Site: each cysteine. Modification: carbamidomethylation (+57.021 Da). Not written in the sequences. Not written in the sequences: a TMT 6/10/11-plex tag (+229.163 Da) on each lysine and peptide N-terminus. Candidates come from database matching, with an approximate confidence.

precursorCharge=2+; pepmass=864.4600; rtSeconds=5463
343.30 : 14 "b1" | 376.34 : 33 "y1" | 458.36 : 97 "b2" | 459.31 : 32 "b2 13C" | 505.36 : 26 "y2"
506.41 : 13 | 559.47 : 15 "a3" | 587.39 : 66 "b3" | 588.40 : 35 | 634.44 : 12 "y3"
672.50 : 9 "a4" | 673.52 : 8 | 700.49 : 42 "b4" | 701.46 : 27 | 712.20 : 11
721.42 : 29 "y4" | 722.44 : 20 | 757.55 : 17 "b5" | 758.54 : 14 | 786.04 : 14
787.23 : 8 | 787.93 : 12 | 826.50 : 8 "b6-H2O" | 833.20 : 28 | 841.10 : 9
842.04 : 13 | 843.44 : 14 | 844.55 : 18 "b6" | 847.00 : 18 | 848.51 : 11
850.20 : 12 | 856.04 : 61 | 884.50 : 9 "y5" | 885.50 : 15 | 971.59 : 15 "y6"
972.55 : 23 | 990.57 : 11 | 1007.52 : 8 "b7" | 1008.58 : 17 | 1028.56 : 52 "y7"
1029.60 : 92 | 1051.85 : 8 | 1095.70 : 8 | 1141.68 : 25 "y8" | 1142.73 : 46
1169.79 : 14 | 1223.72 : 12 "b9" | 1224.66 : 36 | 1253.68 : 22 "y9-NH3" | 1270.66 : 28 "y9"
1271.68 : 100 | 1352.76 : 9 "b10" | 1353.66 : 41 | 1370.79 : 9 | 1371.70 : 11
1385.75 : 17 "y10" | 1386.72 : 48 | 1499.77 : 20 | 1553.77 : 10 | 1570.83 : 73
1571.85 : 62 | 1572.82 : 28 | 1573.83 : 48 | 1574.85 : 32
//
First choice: LDEIGSYSEEK
P(correct): 99%
Modified residues: only the fixed ones
Theoretical neutral mass: 1726.9031 Da
Matched intensity: 36%
Measured neutral mass: 1726.905 Da
Order taken from the database: none

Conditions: Sample origin: Homo sapiens. Sample details: run type: fraction series; strain: Jurkat; material: cells; health: T-cell acute lymphoblastic leukemia cell line; time: 4 hours; tmt channels: vehicle (DMSO) x3, ALV1 1 µM, ALV2 1 µM; fraction: 24. Protease used: trypsin. Measured on Orbitrap Fusion Lumos (CID). Fragment m/z values are accurate only to about 0.5.